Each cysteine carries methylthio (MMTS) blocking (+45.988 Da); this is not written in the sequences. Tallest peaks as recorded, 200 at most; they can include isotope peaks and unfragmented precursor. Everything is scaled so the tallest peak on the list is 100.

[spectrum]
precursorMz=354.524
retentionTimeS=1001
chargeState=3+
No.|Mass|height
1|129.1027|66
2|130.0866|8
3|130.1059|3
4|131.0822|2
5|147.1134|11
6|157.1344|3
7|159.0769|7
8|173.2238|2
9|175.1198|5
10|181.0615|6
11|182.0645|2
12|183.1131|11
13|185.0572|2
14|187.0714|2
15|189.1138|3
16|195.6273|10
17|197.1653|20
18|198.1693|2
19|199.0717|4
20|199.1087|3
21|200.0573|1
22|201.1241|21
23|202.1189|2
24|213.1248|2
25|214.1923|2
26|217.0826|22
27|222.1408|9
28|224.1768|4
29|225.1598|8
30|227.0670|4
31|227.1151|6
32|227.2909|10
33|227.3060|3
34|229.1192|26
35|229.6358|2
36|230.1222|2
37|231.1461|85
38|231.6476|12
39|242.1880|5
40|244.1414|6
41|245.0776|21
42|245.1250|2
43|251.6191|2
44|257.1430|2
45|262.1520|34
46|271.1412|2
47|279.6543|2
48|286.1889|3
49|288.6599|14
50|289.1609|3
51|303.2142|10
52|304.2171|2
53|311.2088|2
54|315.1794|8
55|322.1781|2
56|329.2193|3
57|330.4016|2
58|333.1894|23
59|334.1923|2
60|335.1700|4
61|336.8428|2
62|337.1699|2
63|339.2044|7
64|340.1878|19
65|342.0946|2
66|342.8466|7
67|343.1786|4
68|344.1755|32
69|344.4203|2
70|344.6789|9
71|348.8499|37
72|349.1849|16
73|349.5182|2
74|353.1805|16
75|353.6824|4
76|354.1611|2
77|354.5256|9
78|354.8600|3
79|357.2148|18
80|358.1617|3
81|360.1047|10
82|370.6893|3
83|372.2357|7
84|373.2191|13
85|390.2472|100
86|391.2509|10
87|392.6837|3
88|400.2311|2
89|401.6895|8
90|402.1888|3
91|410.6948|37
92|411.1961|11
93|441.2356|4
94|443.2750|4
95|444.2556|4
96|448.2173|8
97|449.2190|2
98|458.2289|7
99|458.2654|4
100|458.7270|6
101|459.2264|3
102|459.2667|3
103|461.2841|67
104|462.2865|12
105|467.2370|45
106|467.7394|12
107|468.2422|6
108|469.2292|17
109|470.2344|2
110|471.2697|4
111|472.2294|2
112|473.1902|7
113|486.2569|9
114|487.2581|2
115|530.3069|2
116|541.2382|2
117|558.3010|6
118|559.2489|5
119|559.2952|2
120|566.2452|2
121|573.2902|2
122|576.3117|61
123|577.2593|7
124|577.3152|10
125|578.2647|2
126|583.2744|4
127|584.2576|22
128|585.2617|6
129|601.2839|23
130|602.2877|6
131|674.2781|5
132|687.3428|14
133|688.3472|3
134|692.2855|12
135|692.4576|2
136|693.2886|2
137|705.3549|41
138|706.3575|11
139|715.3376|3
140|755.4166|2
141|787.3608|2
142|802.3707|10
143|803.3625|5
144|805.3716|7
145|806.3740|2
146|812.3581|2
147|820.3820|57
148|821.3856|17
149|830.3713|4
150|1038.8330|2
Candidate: KLDEDASRK 99%
Modified residues: none; Formula: C43H76N14O17; Calculated mass: 1060.5513 Da; Explained intensity: 81%; Bond coverage: 8 of 8; Source protein: Late embryogenesis abundant protein At3g53040 (At3g53040, Q9LF88); Species: Arabidopsis thaliana; Observed mass: 1060.550 Da; Stretches of unproven order: none
Matched peaks:
- 147.1134: y1+
- 303.2142: y2+
- 390.2472: y3+
- 195.6273: y3++
- 461.2841: y4+
- 231.1461: y4++
- 576.3117: y5+
- 288.6599: y5++
- 705.3549: y6+
- 820.3820: y7+
- 410.6948: y7++
- 467.2370: y8++
- 242.1880: b2+
- 357.2148: b3+
- 486.2569: b4+
- 601.2839: b5+
- 458.2289: b8++
- 129.1027: y1-H2O+
- 130.0866: y1-NH3+
- 286.1889: y2-NH3+
- 372.2357: y3-H2O+
- 373.2191: y3-NH3+
- 443.2750: y4-H2O+
- 444.2556: y4-NH3+
- 222.1408: y4-H2O++
- 558.3010: y5-H2O+
- 279.6543: y5-H2O++
- 687.3428: y6-H2O+
- 344.1755: y6-H2O++
- 802.3707: y7-H2O+
- 803.3625: y7-NH3+
- 401.6895: y7-H2O++
- 224.1768: b2-H2O+
- 225.1598: b2-NH3+
- 339.2044: b3-H2O+
- 340.1878: b3-NH3+
- 469.2292: b4-NH3+
- 583.2744: b5-H2O+
- 584.2576: b5-NH3+
- 214.1923: a2+
- 329.2193: a3+
- 458.2654: a4+
- 573.2902: a5+
- 348.8499: prec-NH3+++
- 354.5256: prec+++
- 131.0822: AS-CO internal
- 159.0769: AS internal
- 187.0714: DA internal
- 201.1241: LD-CO internal
- 217.0826: DE-CO internal
- 227.0670: DE-H2O internal
- 229.1192: LD internal
- 244.1414: SR internal
- 245.0776: DE internal
- 315.1794: ASR internal
- 342.0946: DED-H2O internal
- 358.1617: LDE internal
- 360.1047: DED internal
- 473.1902: LDED internal
- 130.1059: y1-H2O+ isotope
- 230.1222: LD internal isotope
- 231.6476: y4++ isotope
- 289.1609: y5++ isotope
- 304.2171: y2+ isotope
- 344.6789: y6-H2O++ isotope
- 349.1849: prec-NH3+++ isotope
- 349.5182: prec-NH3+++ 2nd isotope
- 354.8600: prec+++ isotope
- 391.2509: y3+ isotope
- 402.1888: y7-H2O++ isotope
- 411.1961: y7++ isotope
- 458.7270: b8++ isotope
- 459.2264: b8++ 2nd isotope
- 462.2865: y4+ isotope
- 467.7394: y8++ isotope
- 468.2422: y8++ 2nd isotope
- 470.2344: b4-NH3+ isotope
- 487.2581: b4+ isotope
- 577.3152: y5+ isotope
- 585.2617: b5-NH3+ isotope
- 602.2877: b5+ isotope
- 688.3472: y6-H2O+ isotope
- 706.3575: y6+ isotope
- 821.3856: y7+ isotope

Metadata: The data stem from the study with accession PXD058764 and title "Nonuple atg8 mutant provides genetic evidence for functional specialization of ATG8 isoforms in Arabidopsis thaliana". Sample organism: Arabidopsis thaliana. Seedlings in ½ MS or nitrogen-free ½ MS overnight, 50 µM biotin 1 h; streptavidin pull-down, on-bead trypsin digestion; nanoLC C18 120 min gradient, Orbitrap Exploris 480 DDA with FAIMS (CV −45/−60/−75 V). Conditions of this sample: strain: Col-0; material: seedlings, 7-day-old; extract: streptavidin pull-down of biotinylated proteins, on-bead trypsin digest. Peptides were generated by digestion with trypsin. Spectra were acquired by HCD fragmentation; the instrument was Orbitrap Exploris 480.